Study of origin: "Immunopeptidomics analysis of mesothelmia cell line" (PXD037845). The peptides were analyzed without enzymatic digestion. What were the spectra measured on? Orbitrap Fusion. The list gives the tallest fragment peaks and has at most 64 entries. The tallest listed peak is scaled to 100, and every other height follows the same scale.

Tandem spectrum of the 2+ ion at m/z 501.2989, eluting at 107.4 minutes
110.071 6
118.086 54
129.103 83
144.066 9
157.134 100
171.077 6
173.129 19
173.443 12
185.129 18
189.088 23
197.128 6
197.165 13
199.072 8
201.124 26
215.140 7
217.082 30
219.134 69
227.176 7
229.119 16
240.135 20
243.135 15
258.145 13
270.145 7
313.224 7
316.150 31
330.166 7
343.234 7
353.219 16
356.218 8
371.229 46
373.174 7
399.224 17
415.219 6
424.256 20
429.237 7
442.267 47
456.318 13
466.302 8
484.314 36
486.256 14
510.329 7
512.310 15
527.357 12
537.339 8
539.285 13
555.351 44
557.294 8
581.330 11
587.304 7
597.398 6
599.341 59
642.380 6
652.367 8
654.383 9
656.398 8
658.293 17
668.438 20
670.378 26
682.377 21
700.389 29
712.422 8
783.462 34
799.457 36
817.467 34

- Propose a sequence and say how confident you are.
  AIKELLDTV
ID confidence: secure

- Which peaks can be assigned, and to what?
  y(1) = 118.086; y(2) = 219.134; y(7) = 817.467; b(2) = 185.129; b(3) = 313.224; b(4) = 442.267; b(5) = 555.351; b(6) = 668.438; b(7) = 783.462; y(2)-H2O = 201.124; y(3)-H2O = 316.150; y(4)-H2O = 429.237; y(7)-H2O = 799.457; b(4)-H2O = 424.256; b(5)-H2O = 537.339; a(2) = 157.134; a(5) = 527.357; int. DT-CO = 189.088; int. DT-H2O = 199.072; int. EL-CO = 215.140; int. DT = 217.082; int. LL = 227.176; int. LD = 229.119; int. KE-H2O = 240.135; int. EL = 243.135; int. KE = 258.145; int. LDT = 330.166; int. IKE-H2O = 353.219; int. ELL = 356.218; int. IKE = 371.229; int. IKEL = 484.314